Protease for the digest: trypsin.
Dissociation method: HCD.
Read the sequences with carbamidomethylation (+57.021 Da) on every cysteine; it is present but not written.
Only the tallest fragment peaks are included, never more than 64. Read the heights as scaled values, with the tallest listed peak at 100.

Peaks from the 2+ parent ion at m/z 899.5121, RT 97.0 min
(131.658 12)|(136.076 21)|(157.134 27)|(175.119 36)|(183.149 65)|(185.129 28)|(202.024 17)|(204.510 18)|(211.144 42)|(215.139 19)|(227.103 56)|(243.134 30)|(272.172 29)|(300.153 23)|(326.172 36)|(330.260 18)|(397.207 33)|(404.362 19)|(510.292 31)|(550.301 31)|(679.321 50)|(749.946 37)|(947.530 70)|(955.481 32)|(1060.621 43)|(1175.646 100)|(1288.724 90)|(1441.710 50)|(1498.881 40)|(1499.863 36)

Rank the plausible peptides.
AIDPIIDLGNLLFIDR
How sure: confident

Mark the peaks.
{"1175.646": "y(10)", "1288.724": "y(11)", "947.530": "y(8)", "183.149": "internal PI-28", "1060.621": "y(9)", "211.144": "internal PI", "1498.881": "y(13)", "749.946": "y(13)^2", "175.119": "y(1)", "326.172": "internal IDP", "397.207": "b(4)", "510.292": "b(5)", "550.301": "y(4)", "185.129": "b(2)", "157.134": "a(2)", "300.153": "b(3)"}

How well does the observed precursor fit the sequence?
Referenced to the computed m/z of 899.5091, the error is +3.3 ppm.

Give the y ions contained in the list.
y1, y4, y8, y9, y10, y11 and y13.